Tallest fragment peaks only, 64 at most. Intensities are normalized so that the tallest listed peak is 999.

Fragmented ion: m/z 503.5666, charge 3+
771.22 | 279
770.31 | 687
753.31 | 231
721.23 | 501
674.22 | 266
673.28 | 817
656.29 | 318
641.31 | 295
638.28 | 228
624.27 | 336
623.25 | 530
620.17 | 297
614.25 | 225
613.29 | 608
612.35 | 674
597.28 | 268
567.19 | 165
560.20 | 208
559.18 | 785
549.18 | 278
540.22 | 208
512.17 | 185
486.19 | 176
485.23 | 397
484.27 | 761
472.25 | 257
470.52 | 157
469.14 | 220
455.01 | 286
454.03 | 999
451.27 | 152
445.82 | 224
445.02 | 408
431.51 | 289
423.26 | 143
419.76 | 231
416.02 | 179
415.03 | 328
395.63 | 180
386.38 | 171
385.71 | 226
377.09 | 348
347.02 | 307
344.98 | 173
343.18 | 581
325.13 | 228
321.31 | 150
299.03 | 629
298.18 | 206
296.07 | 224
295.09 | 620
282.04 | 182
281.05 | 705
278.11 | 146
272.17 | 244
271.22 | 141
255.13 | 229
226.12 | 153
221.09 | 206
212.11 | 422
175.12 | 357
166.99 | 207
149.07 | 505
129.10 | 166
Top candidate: RVS(+79.97)GSATPNSEAPR, probable
Modifications: phosphorylation on S3; Formula: C57H98N21O25P; Theoretical neutral mass: 1507.6780 Da; Precursor mass error: -0.0 ppm; Share of listed intensity explained: 36%; Neutral mass: 1507.678 Da
Peak labels:
mz,ion
175.12,y1
272.17,y2
343.18,y3
472.25,y4
559.18,y5
673.28,y6
770.31,y7
385.71,y7^2
423.26,b3
212.11,b3^2
567.19,b5
638.28,b6
255.13,y2-NH3
469.14,b5-H3PO4
549.18,b5-H2O
540.22,b6-H3PO4
620.17,b6-H2O
641.31,b7-H3PO4
321.31,b7-H3PO4^2
129.10,a1
325.13,b3-H3PO4 or y3-H2O
560.20,y5 13C
674.22,y6 13C
771.22,y7 13C

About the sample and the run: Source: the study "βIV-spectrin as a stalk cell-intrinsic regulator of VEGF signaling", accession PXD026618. Species sampled: Mus musculus. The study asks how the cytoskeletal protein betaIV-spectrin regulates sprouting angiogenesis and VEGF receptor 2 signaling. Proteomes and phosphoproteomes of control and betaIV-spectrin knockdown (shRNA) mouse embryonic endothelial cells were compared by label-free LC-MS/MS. Recorded for this sample: material: endothelial cells; extract: phosphopeptide enrichment, TiO2. Instrument used: Orbitrap Fusion Lumos. Fragment m/z values are accurate only to about 0.5.